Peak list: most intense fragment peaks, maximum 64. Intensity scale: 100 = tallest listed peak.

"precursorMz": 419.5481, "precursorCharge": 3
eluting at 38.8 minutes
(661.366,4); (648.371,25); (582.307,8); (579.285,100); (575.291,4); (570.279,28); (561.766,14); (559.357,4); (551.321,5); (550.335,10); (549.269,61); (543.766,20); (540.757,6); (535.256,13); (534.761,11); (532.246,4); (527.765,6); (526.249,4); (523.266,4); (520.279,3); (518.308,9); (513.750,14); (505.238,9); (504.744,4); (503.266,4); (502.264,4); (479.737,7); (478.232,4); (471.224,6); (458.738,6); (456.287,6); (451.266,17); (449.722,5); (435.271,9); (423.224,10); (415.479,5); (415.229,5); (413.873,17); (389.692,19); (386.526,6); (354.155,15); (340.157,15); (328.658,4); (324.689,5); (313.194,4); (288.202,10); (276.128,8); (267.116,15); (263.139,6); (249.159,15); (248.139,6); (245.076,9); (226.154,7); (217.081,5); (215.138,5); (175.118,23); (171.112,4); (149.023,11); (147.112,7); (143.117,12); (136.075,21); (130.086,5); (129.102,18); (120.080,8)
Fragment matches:
- y1, 175.118
- y2, 288.202
- y3, 451.266
- y4, 550.335
- y7 2+, 479.737
- y8 2+, 543.766
- y9 2+, 579.285
- y9 3+, 386.526
- b2, 171.112
- y5-NH3, 661.366
- y7-NH3 2+, 471.224
- y8-H2O 2+, 534.761
- y8-NH3 2+, 535.256
- y9-H2O 2+, 570.279
- a2, 143.117
- p-NH3 3+, 413.873
- int(VY), 263.139
- immonium Y, 136.075
Candidate: VAQLEQVYIR with a calcium ion in place of two protons (+37.947 Da) (unlocalised) [0.90]
Observed mass: 1255.622 Da

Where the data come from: Derived from Homo sapiens. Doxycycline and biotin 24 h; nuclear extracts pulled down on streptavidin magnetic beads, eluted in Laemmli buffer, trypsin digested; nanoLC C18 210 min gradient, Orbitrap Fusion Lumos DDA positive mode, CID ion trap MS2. Recorded for this sample: strain: JVM2; material: nuclear protein extract; genotype: BioID2-SOX11 fusion; treatment: doxycycline 0.1 ug/mL and biotin 50 uM; time: 24 h; extract: streptavidin pull-down of biotinylated proteins. For digestion, trypsin was used. Instrument: Orbitrap Fusion Lumos; fragmentation: HCD.